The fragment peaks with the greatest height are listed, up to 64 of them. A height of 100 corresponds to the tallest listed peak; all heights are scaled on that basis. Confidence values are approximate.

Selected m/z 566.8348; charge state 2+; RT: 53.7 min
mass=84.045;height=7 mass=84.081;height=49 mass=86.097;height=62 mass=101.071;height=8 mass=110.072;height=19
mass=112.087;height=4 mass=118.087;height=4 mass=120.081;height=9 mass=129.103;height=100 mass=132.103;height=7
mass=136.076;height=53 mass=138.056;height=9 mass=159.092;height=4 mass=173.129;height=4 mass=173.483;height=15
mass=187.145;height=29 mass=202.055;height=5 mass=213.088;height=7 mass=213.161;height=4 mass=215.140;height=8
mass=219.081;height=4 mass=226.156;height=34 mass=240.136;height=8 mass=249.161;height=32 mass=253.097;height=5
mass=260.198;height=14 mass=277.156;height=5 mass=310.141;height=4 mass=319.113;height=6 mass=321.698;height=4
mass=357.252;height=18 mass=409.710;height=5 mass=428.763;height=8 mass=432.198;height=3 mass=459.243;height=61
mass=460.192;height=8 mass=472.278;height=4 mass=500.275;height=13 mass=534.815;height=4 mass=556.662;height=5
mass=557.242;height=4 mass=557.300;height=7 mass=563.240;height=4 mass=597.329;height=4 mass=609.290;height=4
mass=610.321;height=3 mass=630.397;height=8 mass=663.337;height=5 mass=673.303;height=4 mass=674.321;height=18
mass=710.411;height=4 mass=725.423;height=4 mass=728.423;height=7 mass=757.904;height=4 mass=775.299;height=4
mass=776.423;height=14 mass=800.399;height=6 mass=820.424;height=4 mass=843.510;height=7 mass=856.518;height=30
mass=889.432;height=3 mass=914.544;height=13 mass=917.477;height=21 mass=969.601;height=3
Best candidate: YIKEELPKL
ID confidence: 99%
Alternative assignments: none close
Mods: none
Molecular formula: C54H89N11O15
Calculated mass: 1131.6540 Da
Error: +1.0 ppm
Explained intensity: 40%
Bonds covered: 7 of 8
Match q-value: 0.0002
Protein match: Tyrosine-protein phosphatase non-receptor type 13 (PTPN13, Q12923)
Position in protein: 742-750
Species: Homo sapiens
Measured neutral mass: 1131.655 Da
Order not shown by the fragments: none
Annotated peaks:
mass=84.045;height=7[Imm-E-H2O] mass=84.081;height=49[Imm-K-NH3] mass=86.097;height=62[Imm-L/I] mass=101.071;height=8[n/a] mass=110.072;height=19[n/a]
mass=112.087;height=4[n/a] mass=118.087;height=4[n/a] mass=120.081;height=9[n/a] mass=129.103;height=100[n/a] mass=132.103;height=7[y1]
mass=136.076;height=53[Imm-Y] mass=138.056;height=9[n/a] mass=159.092;height=4[n/a] mass=173.129;height=4[n/a] mass=173.483;height=15[n/a]
mass=187.145;height=29[n/a] mass=202.055;height=5[n/a] mass=213.088;height=7[n/a] mass=213.161;height=4[n/a] mass=215.140;height=8[n/a]
mass=219.081;height=4[n/a] mass=226.156;height=34[n/a] mass=240.136;height=8[n/a] mass=249.161;height=32[a2] mass=253.097;height=5[n/a]
mass=260.198;height=14[y2] mass=277.156;height=5[b2] mass=310.141;height=4[n/a] mass=319.113;height=6[n/a] mass=321.698;height=4[n/a]
mass=357.252;height=18[y3] mass=409.710;height=5[n/a] mass=428.763;height=8[y7++] mass=432.198;height=3[n/a] mass=459.243;height=61[n/a]
mass=460.192;height=8[n/a] mass=472.278;height=4[n/a] mass=500.275;height=13[int IKEE] mass=534.815;height=4[n/a] mass=556.662;height=5[n/a]
mass=557.242;height=4[n/a] mass=557.300;height=7[n/a] mass=563.240;height=4[n/a] mass=597.329;height=4[n/a] mass=609.290;height=4[n/a]
mass=610.321;height=3[n/a] mass=630.397;height=8[n/a] mass=663.337;height=5[b5] mass=673.303;height=4[n/a] mass=674.321;height=18[n/a]
mass=710.411;height=4[y6-H2O] mass=725.423;height=4[n/a] mass=728.423;height=7[y6] mass=757.904;height=4[n/a] mass=775.299;height=4[n/a]
mass=776.423;height=14[b6] mass=800.399;height=6[n/a] mass=820.424;height=4[n/a] mass=843.510;height=7[n/a] mass=856.518;height=30[y7]
mass=889.432;height=3[n/a] mass=914.544;height=13[n/a] mass=917.477;height=21[n/a] mass=969.601;height=3[y8]

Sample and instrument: This sample is of Homo sapiens origin. The experiment did not involve protease digestion of the sample. MS instrument: Orbitrap Fusion | fragmentation: HCD.